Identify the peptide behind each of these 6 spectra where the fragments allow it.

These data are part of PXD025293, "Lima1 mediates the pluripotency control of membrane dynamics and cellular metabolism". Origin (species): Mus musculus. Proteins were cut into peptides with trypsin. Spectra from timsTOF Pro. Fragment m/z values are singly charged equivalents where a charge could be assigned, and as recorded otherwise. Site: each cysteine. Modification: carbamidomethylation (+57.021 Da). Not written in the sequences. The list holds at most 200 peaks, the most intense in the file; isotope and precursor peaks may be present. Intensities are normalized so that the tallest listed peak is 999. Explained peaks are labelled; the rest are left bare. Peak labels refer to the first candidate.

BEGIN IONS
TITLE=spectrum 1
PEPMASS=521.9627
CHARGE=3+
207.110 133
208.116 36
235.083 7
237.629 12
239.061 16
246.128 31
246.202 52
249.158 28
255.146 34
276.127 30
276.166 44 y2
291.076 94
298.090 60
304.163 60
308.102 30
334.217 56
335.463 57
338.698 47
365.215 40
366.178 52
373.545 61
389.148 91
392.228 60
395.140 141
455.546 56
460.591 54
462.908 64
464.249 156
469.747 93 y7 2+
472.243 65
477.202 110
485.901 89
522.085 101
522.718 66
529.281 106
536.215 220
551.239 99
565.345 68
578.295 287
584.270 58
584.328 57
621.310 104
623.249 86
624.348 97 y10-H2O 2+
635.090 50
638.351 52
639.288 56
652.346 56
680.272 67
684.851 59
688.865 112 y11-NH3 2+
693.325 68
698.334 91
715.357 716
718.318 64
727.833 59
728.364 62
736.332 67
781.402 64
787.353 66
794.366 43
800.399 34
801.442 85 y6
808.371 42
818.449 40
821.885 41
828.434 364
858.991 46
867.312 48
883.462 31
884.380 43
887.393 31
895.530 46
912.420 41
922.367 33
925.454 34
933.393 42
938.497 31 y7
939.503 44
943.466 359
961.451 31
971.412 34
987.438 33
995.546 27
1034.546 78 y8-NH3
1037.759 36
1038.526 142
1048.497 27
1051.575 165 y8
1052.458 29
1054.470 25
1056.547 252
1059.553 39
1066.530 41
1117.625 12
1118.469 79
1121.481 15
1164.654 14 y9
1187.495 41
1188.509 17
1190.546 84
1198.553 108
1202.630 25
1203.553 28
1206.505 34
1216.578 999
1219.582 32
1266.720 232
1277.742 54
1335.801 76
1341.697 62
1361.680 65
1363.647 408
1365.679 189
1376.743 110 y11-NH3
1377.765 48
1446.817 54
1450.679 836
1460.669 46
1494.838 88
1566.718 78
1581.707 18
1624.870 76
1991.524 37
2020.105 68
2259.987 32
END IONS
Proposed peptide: AVQTLLHQLFHTR, probability 0.90
Calculated mass: 1562.8681 Da | Matched intensity: 7% | Cleavages seen: 5 of 12 | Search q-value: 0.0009 | Protein match: Palmitoyltransferase ZDHHC4 (Zdhhc4, Q9D6H5) | Taxon: Mus musculus

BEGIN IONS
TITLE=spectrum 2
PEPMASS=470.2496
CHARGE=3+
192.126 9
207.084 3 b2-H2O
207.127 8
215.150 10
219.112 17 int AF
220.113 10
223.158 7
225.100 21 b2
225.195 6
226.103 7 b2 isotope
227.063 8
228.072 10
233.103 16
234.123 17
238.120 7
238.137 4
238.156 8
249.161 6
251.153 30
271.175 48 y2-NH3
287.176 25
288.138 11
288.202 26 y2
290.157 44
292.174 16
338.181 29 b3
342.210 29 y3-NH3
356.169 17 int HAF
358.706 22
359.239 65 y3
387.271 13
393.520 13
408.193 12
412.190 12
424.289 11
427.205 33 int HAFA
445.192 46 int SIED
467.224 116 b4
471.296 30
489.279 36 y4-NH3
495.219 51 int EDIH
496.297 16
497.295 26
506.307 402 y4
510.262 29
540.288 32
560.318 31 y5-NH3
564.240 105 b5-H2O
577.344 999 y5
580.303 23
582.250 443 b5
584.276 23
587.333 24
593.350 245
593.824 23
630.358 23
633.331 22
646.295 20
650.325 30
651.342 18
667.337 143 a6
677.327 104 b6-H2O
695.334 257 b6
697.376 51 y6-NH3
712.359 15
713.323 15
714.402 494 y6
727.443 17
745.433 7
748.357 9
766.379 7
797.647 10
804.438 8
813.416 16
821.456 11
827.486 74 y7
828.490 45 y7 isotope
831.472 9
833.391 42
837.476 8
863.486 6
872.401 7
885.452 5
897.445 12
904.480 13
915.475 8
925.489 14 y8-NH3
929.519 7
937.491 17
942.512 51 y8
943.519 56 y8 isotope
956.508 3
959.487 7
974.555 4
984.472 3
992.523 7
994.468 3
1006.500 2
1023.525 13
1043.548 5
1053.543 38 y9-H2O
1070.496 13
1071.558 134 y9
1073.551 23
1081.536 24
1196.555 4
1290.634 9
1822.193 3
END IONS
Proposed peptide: HSIEDIHAFAIR, probability 0.99
Calculated mass: 1407.7259 Da | Matched intensity: 76% | Cleavages seen: 9 of 11 | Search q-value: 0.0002 | Protein match: Protein FAM114A2 (Fam114a2, Q8VE88) | Taxon: Mus musculus

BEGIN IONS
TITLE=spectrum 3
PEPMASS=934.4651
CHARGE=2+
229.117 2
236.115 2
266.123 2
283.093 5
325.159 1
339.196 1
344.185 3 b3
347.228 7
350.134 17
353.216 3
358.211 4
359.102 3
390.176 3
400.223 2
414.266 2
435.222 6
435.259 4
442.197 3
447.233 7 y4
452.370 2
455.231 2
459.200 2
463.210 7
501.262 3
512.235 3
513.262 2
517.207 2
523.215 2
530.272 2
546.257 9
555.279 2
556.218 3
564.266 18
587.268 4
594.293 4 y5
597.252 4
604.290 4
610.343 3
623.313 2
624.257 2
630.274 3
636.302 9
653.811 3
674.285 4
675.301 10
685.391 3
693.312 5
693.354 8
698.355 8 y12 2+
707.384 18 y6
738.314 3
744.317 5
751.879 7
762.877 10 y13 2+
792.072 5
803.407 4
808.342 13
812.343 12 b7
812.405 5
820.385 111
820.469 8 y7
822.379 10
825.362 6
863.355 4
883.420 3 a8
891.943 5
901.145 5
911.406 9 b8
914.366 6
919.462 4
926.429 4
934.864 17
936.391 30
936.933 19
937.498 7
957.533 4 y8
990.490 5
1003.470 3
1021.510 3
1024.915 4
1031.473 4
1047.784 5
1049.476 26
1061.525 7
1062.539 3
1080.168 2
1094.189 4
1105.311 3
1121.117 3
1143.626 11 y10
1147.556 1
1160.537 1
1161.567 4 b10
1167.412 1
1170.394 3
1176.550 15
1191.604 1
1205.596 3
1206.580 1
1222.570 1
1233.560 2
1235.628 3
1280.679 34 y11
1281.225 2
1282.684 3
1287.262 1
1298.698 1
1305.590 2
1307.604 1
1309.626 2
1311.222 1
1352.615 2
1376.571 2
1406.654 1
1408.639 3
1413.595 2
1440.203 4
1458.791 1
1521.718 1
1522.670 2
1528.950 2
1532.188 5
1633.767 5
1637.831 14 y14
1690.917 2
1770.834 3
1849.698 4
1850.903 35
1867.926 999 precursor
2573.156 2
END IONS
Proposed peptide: TELEDHSVHLLFSANR, probability 0.90
Calculated mass: 1866.9224 Da | Matched intensity: 64% | Cleavages seen: 11 of 15 | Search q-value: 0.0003 | Protein match: Thymidylate kinase (Dtymk, P97930) | Taxon: Mus musculus

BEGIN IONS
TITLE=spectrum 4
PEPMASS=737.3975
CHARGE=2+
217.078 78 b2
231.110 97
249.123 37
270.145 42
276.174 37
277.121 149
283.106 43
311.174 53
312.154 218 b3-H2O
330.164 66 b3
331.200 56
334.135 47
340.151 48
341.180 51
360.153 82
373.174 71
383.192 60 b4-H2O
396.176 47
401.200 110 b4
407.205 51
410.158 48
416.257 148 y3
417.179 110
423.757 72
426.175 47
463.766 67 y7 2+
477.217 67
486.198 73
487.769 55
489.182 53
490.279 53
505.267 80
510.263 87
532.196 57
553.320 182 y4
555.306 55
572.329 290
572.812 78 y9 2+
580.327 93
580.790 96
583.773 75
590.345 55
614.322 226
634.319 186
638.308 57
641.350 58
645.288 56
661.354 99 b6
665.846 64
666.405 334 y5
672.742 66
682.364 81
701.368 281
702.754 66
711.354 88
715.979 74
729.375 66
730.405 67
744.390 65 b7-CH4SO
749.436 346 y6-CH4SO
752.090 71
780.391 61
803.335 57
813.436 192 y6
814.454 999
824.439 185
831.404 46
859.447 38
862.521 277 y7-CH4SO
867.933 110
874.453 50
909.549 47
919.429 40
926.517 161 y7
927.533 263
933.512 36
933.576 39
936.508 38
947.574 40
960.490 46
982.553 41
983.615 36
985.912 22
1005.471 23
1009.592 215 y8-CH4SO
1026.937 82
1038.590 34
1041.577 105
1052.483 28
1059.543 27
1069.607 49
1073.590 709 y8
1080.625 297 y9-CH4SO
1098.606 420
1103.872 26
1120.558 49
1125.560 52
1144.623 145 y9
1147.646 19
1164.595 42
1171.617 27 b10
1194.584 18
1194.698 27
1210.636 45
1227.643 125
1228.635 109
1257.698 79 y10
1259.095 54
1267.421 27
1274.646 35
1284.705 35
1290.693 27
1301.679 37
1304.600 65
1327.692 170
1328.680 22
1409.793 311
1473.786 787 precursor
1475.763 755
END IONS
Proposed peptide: DTLAFLM(+15.99)IHLQR, probability 0.99
Calculated mass: 1472.7810 Da | Matched intensity: 35% | Cleavages seen: 9 of 11 | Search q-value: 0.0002 | Protein match: Rac GTPase-activating protein 1 (Racgap1, Q9WVM1) | Taxon: Mus musculus

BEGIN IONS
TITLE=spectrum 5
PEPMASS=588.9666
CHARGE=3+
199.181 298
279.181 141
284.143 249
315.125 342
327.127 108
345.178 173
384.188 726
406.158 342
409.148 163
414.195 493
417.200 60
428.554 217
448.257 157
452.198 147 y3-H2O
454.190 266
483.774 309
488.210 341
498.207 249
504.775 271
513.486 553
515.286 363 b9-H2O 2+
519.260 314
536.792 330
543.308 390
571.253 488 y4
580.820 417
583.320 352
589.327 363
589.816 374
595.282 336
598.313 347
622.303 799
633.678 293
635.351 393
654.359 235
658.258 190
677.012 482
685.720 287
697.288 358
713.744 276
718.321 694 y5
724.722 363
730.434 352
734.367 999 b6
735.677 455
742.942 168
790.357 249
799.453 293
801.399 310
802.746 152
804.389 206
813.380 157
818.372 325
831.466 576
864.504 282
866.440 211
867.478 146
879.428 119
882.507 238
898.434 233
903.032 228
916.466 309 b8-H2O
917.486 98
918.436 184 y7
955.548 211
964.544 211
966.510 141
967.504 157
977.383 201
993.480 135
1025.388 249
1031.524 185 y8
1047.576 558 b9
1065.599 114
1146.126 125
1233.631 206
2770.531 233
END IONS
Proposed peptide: SKFEEILSLFTCYK, probability 0.90
Calculated mass: 1763.8804 Da | Matched intensity: 17% | Cleavages seen: 4 of 13 | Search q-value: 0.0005 | Protein match: Fanconi anemia group I protein homolog (Fanci, Q8K368) | Taxon: Mus musculus

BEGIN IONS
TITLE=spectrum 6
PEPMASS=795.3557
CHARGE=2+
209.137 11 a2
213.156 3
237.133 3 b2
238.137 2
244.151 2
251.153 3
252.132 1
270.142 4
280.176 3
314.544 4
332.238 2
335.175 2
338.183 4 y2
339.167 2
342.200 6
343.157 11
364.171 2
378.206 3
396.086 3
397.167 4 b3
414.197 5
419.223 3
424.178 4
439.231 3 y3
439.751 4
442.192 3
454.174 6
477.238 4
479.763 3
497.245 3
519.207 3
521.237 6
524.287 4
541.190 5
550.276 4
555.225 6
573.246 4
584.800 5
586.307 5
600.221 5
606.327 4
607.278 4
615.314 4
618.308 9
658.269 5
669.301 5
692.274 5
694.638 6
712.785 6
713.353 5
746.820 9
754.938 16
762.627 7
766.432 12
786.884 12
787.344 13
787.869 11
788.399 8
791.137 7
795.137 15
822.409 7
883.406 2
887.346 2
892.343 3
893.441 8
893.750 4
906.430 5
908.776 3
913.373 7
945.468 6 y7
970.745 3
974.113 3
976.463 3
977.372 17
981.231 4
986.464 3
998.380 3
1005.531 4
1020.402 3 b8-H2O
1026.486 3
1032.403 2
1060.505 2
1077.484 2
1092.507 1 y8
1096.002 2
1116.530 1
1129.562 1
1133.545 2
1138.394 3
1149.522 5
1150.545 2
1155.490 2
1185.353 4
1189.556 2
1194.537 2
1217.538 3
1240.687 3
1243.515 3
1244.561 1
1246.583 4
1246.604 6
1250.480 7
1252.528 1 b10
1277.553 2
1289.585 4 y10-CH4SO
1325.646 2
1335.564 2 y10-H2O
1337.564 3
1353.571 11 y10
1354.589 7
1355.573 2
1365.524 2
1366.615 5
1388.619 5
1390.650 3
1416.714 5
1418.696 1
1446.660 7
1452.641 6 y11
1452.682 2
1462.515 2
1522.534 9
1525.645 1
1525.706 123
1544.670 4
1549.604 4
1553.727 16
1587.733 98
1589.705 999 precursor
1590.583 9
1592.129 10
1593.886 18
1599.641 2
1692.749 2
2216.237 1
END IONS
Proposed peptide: HVCTM(+15.99)ETYITYR, probability 0.60